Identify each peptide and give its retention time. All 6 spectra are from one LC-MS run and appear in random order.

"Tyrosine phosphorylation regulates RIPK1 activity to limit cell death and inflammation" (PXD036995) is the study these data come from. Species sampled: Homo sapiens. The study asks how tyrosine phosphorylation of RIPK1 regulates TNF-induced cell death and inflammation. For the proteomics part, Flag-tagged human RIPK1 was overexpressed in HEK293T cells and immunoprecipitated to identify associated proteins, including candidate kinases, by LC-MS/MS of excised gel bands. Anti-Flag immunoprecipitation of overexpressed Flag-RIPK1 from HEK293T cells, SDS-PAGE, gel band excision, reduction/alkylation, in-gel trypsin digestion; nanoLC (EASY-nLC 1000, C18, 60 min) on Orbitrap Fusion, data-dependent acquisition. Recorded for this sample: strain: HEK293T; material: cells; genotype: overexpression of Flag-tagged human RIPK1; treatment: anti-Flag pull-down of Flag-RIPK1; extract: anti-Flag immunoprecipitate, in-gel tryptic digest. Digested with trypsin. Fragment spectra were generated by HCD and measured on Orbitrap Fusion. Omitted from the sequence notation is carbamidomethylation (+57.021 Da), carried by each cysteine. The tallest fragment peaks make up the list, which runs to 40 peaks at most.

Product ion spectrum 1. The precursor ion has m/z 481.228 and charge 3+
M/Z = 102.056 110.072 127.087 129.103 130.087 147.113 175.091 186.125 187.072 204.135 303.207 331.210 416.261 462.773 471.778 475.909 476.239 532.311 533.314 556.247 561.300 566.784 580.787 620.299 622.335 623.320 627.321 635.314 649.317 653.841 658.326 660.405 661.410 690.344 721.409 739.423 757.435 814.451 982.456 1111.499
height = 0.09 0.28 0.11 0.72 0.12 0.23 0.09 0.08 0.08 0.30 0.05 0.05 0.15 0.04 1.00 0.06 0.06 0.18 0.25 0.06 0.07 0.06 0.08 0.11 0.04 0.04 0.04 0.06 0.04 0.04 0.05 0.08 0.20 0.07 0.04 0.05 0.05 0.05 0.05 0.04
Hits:
  AMKEYEEEERK (firm)
Annotation: 129.103 y1-H2O; 147.113 y1; 130.087 y1-NH3; 620.299 y9(2+); 175.091 a2; 102.056 immonium E; 690.344 y5; 561.300 y4; 556.247 y8(2+); 982.456 y7; 1111.499 y8
Retention time: 27.9 min

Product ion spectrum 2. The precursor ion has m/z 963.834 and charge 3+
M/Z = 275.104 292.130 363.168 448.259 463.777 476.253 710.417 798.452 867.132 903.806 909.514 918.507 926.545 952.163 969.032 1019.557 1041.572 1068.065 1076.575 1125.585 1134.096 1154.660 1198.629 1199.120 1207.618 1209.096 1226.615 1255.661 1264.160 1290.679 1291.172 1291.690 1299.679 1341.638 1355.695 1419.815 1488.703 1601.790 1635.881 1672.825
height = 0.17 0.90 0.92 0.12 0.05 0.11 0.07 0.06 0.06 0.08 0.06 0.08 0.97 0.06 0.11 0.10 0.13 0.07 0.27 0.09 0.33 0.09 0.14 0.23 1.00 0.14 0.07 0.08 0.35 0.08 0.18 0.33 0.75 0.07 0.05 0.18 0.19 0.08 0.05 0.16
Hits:
  YQAIFDNTTSLTDKHLDPIRENLGK (firm)
Annotation: 1207.618 y21(2+); 926.545 y8; 363.168 b3; 292.130 b2; 1299.679 y23(2+); 1264.160 y22(2+); 1134.096 y20(2+); 1076.575 y19(2+); 1199.120 y21-NH3(2+); 1419.815 y12; 1291.172 y23-NH3(2+); 275.104 b2-NH3; 1198.629 y21-H2O(2+); 1041.572 y9; 448.259 a4; 969.032 y17(2+); 476.253 b4; 1019.557 y18(2+); 1154.660 y10; 1125.585 y20-NH3(2+); 1290.679 y23-H2O(2+); 1255.661 y22-NH3(2+); 918.507 y16(2+); 710.417 y12(2+); 1068.065 y19-NH3(2+); 909.514 y8-NH3; 463.777 y8(2+); 1635.881 y14
Retention time: 57.7 min

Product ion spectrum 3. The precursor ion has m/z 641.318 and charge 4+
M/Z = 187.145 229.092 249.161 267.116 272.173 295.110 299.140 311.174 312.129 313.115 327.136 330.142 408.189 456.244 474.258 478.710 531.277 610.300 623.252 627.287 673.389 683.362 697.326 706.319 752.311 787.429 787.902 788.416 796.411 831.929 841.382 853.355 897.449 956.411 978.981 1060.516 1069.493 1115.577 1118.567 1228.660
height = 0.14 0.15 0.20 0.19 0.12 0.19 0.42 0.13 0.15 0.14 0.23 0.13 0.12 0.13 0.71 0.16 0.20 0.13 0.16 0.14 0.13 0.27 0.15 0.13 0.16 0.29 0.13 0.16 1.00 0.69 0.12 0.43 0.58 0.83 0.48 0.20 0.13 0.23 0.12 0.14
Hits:
  NGGTLYYMAPEHLNDVNAKPTEK (firm)
Annotation: 796.411 y14(2+); 474.258 y4; 831.929 y15(2+); 897.449 y16(2+); 978.981 y17(2+); 299.140 int. YY-CO; 787.429 y7; 683.362 y12(2+); 1115.577 y10; 327.136 int. YY; 1060.516 y18(2+); 531.277 y14(3+); 267.116 int. YM-CO; 295.110 int. YM; 229.092 b3; 312.129 b4-H2O; 313.115 b4-NH3; 1228.660 y11; 706.319 int. PEHLND; 456.244 y4-H2O; 673.389 y6; 787.902 y14-NH3(2+); 330.142 b4
Retention time: 44.5 min

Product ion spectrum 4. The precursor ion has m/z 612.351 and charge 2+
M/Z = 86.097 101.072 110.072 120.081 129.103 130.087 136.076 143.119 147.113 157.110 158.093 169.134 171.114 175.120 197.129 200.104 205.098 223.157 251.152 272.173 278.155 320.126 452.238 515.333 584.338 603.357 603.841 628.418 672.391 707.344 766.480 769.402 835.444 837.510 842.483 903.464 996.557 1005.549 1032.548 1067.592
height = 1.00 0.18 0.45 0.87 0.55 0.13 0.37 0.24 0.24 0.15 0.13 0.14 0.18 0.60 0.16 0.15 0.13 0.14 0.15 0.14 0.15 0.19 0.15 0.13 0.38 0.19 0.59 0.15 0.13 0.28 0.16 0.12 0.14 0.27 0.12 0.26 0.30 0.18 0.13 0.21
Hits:
  RAPYIAYLTR (firm)
Annotation: 86.097 immonium L/I; 175.120 y1; 603.841 precursor-NH3(2+); 136.076 immonium Y; 996.557 y8; 1067.592 y9; 157.110 y1-H2O; 835.444 b7; 158.093 y1-NH3; 672.391 b6; 1032.548 b9-NH3
Retention time: 44.2 min

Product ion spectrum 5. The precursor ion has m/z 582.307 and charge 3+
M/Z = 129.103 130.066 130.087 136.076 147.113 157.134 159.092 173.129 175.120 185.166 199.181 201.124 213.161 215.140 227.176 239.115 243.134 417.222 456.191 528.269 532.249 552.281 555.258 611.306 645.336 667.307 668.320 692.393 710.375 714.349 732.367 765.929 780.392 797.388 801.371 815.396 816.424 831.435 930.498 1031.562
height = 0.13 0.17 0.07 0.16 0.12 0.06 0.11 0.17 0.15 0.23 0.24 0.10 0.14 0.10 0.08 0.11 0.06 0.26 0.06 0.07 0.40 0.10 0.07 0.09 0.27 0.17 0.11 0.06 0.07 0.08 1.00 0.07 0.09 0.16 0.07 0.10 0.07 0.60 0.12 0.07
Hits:
  VLEDAWTVVSLDNQR (firm)
Annotation: 732.367 y6; 831.435 y7; 532.249 y4; 645.336 y5; 417.222 y3; 185.166 a2; 173.129 int. TV-CO; 797.388 b7-H2O; 175.120 y1; 213.161 b2; 930.498 y8; 159.092 immonium W; 201.124 int. TV; 215.140 int. LE-CO; 815.396 b7; 714.349 b6; 528.269 b5; 1031.562 y9; 243.134 int. LE
Retention time: 78.8 min

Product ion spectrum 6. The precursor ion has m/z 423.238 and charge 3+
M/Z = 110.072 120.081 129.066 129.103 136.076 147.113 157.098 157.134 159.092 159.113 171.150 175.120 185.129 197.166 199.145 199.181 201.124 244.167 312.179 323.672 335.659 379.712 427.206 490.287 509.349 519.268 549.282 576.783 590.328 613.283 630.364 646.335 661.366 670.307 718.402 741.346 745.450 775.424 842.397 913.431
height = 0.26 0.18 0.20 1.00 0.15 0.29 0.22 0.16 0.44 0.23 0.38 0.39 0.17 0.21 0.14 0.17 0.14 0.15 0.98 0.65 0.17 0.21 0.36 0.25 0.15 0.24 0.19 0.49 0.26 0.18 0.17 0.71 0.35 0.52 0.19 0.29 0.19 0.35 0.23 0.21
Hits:
  KILATAGWDHR (firm)
Annotation: 312.179 y2; 670.307 y5; 159.092 immonium W; 175.120 y1; 427.206 y3; 741.346 y6; 110.072 immonium H; 842.397 y7; 913.431 y8; 613.283 y4; 335.659 y5(2+); 509.349 b5-H2O
Retention time: 32.4 min